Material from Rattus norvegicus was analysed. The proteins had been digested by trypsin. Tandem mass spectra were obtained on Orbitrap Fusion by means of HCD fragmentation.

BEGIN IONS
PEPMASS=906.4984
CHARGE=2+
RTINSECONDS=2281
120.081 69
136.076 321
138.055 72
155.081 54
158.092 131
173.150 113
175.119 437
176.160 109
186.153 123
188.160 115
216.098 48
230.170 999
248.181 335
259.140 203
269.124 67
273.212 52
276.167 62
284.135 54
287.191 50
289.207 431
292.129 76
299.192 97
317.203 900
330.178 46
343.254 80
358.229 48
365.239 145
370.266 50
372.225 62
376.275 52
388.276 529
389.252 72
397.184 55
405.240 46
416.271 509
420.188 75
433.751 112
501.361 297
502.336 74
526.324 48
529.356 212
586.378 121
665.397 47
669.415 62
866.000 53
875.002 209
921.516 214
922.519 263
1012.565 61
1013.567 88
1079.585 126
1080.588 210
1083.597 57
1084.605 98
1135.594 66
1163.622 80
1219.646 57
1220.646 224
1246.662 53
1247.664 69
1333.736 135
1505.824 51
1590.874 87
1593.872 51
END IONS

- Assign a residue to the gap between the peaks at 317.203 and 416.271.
  Observed difference: 99.068. Matching residue: valine (V). Residue mass: 99.068.

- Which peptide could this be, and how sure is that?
    (+229.16)-SVIGM(+15.99)GTGAGAYILTR	99%

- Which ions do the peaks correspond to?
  [(136.08, "Imm-Y"), (158.09, "y1-17"), (175.12, "y1"), (216.10, "int GTG"), (230.17, "cleaved tag"), (259.14, "y2-17"), (276.17, "y2"), (289.21, "a1"), (292.13, "int GAY"), (317.20, "b1"), (372.23, "y3-17"), (388.28, "a2"), (389.25, "y3"), (416.27, "b2"), (501.36, "a3"), (502.34, "y4"), (529.36, "b3"), (586.38, "b4"), (665.40, "y5"), (669.42, "b5-64"), (921.52, "y9"), (1012.57, "b10-64"), (1079.59, "y11"), (1083.60, "b11-64"), (1219.65, "y13-64"), (1246.66, "b12-64"), (1247.66, "b12-64 iso1")]

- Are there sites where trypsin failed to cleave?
  Count: 0.

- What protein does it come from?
  Protein NDRG1 (Ndrg1, Q6JE36), residues 133 to 148; the same sequence is also encoded elsewhere (other genes: 1).